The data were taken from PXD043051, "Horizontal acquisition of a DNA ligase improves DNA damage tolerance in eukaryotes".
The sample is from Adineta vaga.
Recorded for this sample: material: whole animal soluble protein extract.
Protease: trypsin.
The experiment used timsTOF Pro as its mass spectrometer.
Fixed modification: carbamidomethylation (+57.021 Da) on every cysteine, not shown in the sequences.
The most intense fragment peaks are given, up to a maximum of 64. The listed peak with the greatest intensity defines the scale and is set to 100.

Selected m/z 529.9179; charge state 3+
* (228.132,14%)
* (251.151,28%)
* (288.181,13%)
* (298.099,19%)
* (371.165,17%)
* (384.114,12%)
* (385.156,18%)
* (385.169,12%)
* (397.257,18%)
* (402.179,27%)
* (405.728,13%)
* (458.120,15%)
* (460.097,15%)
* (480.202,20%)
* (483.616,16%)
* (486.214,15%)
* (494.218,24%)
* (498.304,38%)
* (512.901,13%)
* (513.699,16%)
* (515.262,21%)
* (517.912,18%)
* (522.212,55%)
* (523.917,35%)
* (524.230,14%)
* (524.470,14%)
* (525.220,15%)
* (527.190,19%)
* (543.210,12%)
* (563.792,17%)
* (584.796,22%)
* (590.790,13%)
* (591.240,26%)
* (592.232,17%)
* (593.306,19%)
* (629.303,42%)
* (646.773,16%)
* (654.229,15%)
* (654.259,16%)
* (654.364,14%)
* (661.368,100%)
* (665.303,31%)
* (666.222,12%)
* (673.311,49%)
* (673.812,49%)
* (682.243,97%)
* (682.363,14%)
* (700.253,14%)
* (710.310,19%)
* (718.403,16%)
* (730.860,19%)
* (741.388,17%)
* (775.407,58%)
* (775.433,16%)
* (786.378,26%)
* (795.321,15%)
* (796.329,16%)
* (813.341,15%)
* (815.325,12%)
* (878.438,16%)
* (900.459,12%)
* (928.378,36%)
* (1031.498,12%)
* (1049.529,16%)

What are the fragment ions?
y3 (397.257); y4 (498.304); y5 (661.368); y6 (775.407); y10^2+ (673.311); b5 (700.253); b6 (813.341); y8-NH3 (1031.498); b3-H2O (385.156); b4-H2O (522.212); b5-H2O (682.243); p-H2O^3+ (523.917); YTH internal (402.179); YTHL internal (515.262); y10^2+ M+1 (673.812)

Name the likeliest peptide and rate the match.
ELCHCLNYTHLK
Confidence: firm

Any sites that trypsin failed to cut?
Zero.

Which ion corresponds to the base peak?
m/z 661.368 is identified as y5, representing the last 5 residues (YTHLK), charge 1+.

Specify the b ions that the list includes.
b5 and b6.